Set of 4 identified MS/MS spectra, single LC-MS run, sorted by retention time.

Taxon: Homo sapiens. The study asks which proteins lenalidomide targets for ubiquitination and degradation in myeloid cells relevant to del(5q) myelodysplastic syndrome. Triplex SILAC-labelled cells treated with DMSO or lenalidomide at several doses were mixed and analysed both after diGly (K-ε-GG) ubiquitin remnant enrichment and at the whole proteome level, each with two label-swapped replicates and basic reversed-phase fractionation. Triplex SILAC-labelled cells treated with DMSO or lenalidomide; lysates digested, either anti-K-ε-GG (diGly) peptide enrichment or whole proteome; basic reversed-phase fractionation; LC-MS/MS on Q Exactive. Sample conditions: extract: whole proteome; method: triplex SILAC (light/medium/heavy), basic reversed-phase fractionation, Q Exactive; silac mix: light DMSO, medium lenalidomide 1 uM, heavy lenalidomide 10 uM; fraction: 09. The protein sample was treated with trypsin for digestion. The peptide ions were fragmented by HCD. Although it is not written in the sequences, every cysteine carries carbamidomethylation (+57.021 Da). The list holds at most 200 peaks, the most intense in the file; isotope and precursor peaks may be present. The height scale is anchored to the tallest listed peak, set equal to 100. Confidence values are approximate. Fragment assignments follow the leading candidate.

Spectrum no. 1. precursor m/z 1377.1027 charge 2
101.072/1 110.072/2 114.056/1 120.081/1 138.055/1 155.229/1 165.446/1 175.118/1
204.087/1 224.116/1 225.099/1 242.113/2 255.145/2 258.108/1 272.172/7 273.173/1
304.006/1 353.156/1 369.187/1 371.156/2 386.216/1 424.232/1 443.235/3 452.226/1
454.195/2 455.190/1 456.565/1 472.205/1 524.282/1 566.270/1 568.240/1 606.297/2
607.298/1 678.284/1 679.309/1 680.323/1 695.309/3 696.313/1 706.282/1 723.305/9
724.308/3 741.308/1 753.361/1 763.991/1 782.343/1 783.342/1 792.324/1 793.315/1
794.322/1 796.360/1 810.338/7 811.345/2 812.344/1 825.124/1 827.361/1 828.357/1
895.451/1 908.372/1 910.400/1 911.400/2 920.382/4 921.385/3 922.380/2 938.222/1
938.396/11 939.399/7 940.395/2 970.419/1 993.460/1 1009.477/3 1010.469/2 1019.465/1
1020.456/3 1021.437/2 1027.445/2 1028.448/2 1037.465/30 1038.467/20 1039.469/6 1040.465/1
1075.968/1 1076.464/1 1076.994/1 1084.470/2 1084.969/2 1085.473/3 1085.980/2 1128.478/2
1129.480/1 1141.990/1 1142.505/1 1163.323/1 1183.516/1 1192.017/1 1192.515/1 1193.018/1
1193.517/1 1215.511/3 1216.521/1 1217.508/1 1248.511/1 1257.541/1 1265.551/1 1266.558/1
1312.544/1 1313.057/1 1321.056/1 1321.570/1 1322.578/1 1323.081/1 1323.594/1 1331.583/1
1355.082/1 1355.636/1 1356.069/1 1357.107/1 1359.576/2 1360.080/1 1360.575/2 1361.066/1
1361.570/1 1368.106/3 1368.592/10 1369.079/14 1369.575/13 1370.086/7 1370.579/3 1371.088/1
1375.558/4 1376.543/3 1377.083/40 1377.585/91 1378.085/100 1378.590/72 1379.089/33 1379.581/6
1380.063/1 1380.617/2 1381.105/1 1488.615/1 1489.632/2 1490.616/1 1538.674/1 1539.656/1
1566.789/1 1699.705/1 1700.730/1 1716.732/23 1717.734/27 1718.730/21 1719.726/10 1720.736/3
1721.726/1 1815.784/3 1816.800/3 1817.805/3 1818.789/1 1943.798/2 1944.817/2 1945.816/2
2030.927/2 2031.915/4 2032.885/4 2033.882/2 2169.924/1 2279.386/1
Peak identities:
175.12,y1
272.17,y2
386.22,y3
443.24,y4
606.30,y5
753.36,y6
970.42,y8
1027.45,y9
1128.48,y10
1215.51,y11
1488.62,y13
1716.73,y15
1815.78,y16
1084.47,y19++
1192.02,y21++
114.06,b1
242.11,b2
371.16,b3
472.21,b4
723.31,b6
810.34,b7
938.40,b8
1037.47,b9
1265.55,b11
1538.67,b13
1943.80,b17
255.15,y2-NH3
369.19,y3-NH3
1699.71,y15-NH3
1075.97,y19-NH3++
1183.52,y21-NH3++
454.20,b4-H2O
568.24,b5-H2O
706.28,b6-NH3
792.32,b7-H2O
793.32,b7-NH3
920.38,b8-H2O
1019.47,b9-H2O
1020.46,b9-NH3
1248.51,b11-NH3
695.31,a6
782.34,a7
910.40,a8
1368.11,parent-H2O++
1368.59,parent-NH3++
225.10,int HS
258.11,int QE
353.16,int TNH
452.23,int HSQV
101.07,immonium Q
110.07,immonium H
120.08,immonium F
273.17,y2 13C
607.30,y5 13C
696.31,a6 13C
724.31,b6 13C
783.34,a7 13C
794.32,b7-NH3 13C
811.35,b7 13C
812.34,b7 13C2
921.39,b8-H2O 13C
922.38,b8-H2O 13C2
939.40,b8 13C
940.40,b8 13C2
1028.45,y9 13C
1038.47,b9 13C
1039.47,b9 13C2
1040.47,b9 13C3
1076.46,y19-NH3++ 13C
1084.97,y19++ 13C
1085.47,y19++ 13C2
1085.98,y19++ 13C3
1129.48,y10 13C
1192.52,y21++ 13C
1193.02,y21++ 13C2
1193.52,y21++ 13C3
1216.52,y11 13C
1266.56,b11 13C
1489.63,y13 13C
1717.73,y15 13C
1718.73,y15 13C2
1719.73,y15 13C3
1816.80,y16 13C
1817.81,y16 13C2
1944.82,b17 13C
1945.82,b17 13C2
Leading candidate: [+42.0106]-AQETNHSQVPMLCSTGCGFYGNPR, 99%
Intensity explained: 40%
Protein match: AN1-type zinc finger protein 6 (ZFAND6, Q6FIF0)
Neutral mass: 2752.191 Da

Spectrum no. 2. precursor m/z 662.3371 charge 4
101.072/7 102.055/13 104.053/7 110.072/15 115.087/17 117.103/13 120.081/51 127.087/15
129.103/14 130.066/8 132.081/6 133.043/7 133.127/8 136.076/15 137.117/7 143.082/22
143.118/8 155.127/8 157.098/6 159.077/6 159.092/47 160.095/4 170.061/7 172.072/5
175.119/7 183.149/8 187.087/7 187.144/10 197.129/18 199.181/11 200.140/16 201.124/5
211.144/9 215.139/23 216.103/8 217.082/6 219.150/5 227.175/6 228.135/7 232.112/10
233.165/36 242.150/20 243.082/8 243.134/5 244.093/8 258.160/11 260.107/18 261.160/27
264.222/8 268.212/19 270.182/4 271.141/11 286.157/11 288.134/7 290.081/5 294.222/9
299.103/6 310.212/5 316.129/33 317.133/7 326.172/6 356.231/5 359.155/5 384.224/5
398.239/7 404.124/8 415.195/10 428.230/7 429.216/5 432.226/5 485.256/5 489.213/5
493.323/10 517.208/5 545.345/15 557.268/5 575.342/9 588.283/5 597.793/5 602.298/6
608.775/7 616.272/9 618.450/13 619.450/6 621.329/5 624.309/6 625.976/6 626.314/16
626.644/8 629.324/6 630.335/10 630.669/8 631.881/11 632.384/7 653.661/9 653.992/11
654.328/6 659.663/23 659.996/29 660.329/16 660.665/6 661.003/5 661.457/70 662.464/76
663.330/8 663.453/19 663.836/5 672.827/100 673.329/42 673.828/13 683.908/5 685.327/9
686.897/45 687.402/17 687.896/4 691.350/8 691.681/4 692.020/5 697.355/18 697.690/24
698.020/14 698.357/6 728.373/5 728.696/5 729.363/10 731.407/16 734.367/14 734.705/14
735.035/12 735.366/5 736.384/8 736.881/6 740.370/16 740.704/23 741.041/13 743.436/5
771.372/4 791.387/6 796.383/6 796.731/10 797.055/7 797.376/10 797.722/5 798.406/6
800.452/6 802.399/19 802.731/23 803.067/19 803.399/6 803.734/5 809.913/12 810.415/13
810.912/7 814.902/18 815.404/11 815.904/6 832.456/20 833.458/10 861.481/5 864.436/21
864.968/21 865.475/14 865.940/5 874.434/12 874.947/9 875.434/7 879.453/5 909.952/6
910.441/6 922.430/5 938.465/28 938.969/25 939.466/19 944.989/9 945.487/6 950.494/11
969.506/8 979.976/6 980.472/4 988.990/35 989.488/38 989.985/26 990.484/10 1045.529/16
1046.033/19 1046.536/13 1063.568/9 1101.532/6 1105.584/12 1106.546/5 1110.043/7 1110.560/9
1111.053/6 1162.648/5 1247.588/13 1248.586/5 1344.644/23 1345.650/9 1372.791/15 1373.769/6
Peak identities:
175.12,y1
545.35,y5
731.41,y7
832.46,y8
969.51,y9
485.26,y9++
736.38,y14++
809.91,y15++
874.43,y16++
909.95,y17++
938.47,y18++
625.98,y18+++
988.99,y19++
659.66,y19+++
1045.53,y20++
697.36,y20+++
1110.04,y21++
740.37,y21+++
802.40,y22+++
143.08,b2
242.15,b3
428.23,b4
557.27,b5
979.98,y19-H2O++
1101.53,y21-NH3++
115.09,a2
244.09,int ADG
359.16,int TGAE
415.20,int VWE
429.22,int WEI
102.06,immonium E
110.07,immonium H
120.08,immonium F
159.09,immonium W
160.10,immonium W 13C
660.00,y19+++ 13C
660.33,y19+++ 13C2
660.67,y19+++ 13C3
697.69,y20+++ 13C
698.02,y20+++ 13C2
698.36,y20+++ 13C3
736.88,y14++ 13C
740.70,y21+++ 13C
741.04,y21+++ 13C2
802.73,y22+++ 13C
803.07,y22+++ 13C2
803.40,y22+++ 13C3
810.42,y15++ 13C
810.91,y15++ 13C2
833.46,y8 13C
938.97,y18++ 13C
939.47,y18++ 13C2
980.47,y19-H2O++ 13C
989.49,y19++ 13C
989.99,y19++ 13C2
990.48,y19++ 13C3
1046.03,y20++ 13C
1046.54,y20++ 13C2
Leading candidate: AAVWEITGAEFSKSEAHTADGISIR, 99%
Intensity explained: 36%
Protein match: DNA ligase 3 (LIG3, P49916)
Neutral mass: 2645.319 Da

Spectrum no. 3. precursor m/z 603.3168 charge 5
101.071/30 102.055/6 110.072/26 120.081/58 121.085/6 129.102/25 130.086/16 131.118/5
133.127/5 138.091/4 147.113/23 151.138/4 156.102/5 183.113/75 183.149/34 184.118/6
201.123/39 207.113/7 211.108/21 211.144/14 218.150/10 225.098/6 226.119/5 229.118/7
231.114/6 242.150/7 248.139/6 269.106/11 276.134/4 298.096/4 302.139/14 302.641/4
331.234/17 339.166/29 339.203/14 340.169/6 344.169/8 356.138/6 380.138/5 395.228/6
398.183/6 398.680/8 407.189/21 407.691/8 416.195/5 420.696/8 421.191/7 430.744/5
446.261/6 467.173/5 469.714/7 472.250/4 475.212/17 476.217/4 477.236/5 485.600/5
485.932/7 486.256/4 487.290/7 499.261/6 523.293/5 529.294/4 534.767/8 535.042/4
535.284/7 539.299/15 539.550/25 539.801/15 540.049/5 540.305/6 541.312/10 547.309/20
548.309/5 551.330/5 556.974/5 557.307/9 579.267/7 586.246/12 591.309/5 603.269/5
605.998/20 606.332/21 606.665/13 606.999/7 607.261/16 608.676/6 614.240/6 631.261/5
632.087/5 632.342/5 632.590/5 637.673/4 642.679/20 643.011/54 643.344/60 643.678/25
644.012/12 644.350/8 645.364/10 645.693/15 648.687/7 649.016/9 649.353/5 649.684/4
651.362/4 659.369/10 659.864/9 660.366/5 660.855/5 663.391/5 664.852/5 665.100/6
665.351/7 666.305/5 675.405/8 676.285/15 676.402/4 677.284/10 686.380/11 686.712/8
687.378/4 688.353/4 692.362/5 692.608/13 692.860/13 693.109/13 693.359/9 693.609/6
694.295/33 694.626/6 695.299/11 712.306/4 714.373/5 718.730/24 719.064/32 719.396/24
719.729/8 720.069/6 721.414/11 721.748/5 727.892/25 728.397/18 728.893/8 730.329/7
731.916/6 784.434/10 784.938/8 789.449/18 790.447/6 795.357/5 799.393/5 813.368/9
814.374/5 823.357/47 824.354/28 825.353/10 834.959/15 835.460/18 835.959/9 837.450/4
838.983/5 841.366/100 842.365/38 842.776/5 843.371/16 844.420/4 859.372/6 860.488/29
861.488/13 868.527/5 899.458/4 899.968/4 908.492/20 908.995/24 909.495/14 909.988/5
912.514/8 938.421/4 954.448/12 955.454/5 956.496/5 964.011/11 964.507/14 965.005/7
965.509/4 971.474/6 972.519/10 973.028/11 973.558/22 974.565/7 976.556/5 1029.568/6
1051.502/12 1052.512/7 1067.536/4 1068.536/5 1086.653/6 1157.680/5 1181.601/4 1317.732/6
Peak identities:
147.11,y1
218.15,y2
331.23,y3
446.26,y4
547.31,y5
675.41,y6
789.45,y7
395.23,y7++
860.49,y8
430.74,y8++
973.56,y9
487.29,y9++
1086.65,y10
1157.68,y11
1317.73,y12
659.37,y12++
727.89,y13++
485.60,y13+++
784.43,y14++
523.29,y14+++
834.96,y15++
556.97,y15+++
908.49,y16++
606.00,y16+++
972.52,y17++
648.69,y17+++
686.38,y18+++
718.73,y19+++
229.12,b2
712.31,b6
859.37,b7
129.10,y1-H2O
130.09,y1-NH3
529.29,y5-H2O
964.01,y17-NH3++
211.11,b2-H2O
339.17,b3-H2O
607.26,b5-H2O
694.30,b6-H2O
841.37,b7-H2O
421.19,b7-H2O++
938.42,b8-H2O
469.71,b8-H2O++
1051.50,b9-H2O
1068.54,b18-NH3++
102.06,a1
201.12,a2
183.15,int PL-CO
211.14,int PL
225.10,int HS
242.15,int LQ
248.14,int QF-CO
269.11,int MH
276.13,int QF
298.10,int HC
339.20,int PLQ
356.14,int MHS
101.07,immonium Q
110.07,immonium H
120.08,immonium F
121.09,immonium F 13C
340.17,b3-H2O 13C
485.93,y13+++ 13C
548.31,y5 13C
557.31,y15+++ 13C
606.33,y16+++ 13C
606.67,y16+++ 13C2
607.00,y16+++ 13C3
649.02,y17+++ 13C
649.35,y17+++ 13C2
649.68,y17+++ 13C3
686.71,y18+++ 13C
695.30,b6-H2O 13C
719.06,y19+++ 13C
719.40,y19+++ 13C2
719.73,y19+++ 13C3
728.40,y13++ 13C
728.89,y13++ 13C2
784.94,y14++ 13C
790.45,y7 13C
835.46,y15++ 13C
835.96,y15++ 13C2
842.37,b7-H2O 13C
843.37,b7-H2O 13C2
861.49,y8 13C
909.00,y16++ 13C
909.50,y16++ 13C2
964.51,y17-NH3++ 13C
965.01,y17-NH3++ 13C2
965.51,y17-NH3++ 13C3
973.03,y17++ 13C
974.57,y9 13C
1052.51,b9-H2O 13C
Leading candidate: EVQMHSFPLQFTLHCALLANKTDLAK, 99%
Intensity explained: 56%
Protein match: Leucine-rich PPR motif-containing protein, mitochondrial (LRPPRC, P42704)
Neutral mass: 3011.548 Da

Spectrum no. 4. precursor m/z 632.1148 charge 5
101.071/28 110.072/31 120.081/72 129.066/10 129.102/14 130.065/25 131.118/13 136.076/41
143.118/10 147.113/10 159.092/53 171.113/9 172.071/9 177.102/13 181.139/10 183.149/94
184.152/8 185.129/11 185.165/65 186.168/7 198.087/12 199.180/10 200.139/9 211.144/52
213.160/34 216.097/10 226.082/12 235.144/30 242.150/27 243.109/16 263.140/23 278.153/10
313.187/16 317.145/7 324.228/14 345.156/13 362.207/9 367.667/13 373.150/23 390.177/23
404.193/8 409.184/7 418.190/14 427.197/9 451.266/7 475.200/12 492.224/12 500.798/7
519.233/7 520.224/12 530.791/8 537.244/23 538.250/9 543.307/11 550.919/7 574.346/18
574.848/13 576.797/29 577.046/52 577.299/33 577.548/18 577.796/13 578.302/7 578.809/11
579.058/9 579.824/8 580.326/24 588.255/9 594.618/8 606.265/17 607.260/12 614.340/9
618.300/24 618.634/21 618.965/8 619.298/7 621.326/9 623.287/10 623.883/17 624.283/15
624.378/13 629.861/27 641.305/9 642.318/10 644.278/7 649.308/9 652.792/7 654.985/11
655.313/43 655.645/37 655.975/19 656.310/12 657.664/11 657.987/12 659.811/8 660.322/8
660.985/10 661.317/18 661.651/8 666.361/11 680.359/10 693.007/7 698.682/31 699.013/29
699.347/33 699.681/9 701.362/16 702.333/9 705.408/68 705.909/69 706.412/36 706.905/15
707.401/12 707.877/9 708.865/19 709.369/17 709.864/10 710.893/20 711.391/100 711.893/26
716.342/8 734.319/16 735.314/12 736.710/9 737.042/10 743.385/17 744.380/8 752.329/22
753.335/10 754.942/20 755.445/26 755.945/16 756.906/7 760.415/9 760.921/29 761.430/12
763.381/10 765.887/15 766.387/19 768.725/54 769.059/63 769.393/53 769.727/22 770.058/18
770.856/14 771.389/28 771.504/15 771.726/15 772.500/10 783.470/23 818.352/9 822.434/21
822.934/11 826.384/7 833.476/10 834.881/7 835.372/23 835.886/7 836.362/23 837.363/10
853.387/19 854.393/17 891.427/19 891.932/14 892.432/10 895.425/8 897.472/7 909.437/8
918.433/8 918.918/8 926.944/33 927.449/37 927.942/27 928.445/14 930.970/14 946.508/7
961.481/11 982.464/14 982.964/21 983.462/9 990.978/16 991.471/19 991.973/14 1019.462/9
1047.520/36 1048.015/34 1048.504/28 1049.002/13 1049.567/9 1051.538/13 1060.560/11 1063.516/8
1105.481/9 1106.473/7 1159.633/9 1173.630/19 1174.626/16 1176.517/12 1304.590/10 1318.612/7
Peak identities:
147.11,y1
278.15,y2
543.31,y4
614.34,y5
743.39,y6
1105.48,y9
1176.52,y10
1304.59,y11
652.79,y11++
702.33,y12++
770.86,y13++
834.88,y14++
891.43,y15++
594.62,y15+++
926.94,y16++
618.30,y16+++
990.98,y17++
660.99,y17+++
1047.52,y18++
698.68,y18+++
768.73,y20+++
243.11,b2
390.18,b3
537.24,b4
624.28,b5
752.33,b6
853.39,b7
1063.52,b9
129.10,y1-H2O
644.28,y11-NH3++
918.43,y16-NH3++
982.46,y17-NH3++
226.08,b2-NH3
373.15,b3-NH3
519.23,b4-H2O
520.22,b4-NH3
606.27,b5-H2O
607.26,b5-NH3
734.32,b6-H2O
835.37,b7-H2O
836.36,b7-NH3
101.07,a1
313.19,int LQA
317.15,int SQT
324.23,int PIL
409.18,int NFF
110.07,immonium H
120.08,immonium F
538.25,b4 13C
618.63,y16+++ 13C
618.97,y16+++ 13C2
619.30,y16+++ 13C3
661.32,y17+++ 13C
661.65,y17+++ 13C2
699.01,y18+++ 13C
699.35,y18+++ 13C2
699.68,y18+++ 13C3
753.34,b6 13C
769.06,y20+++ 13C
769.39,y20+++ 13C2
769.73,y20+++ 13C3
837.36,b7-NH3 13C
854.39,b7 13C
891.93,y15++ 13C
892.43,y15++ 13C2
927.45,y16++ 13C
982.96,y17-NH3++ 13C
983.46,y17-NH3++ 13C2
991.47,y17++ 13C
991.97,y17++ 13C2
1048.02,y18++ 13C
Leading candidate: QNFFSQTPILQALQHVQASCDEAHKMK, 99%
Intensity explained: 37%
Protein match: Integrator complex subunit 3 (INTS3, Q68E01)
Neutral mass: 3155.538 Da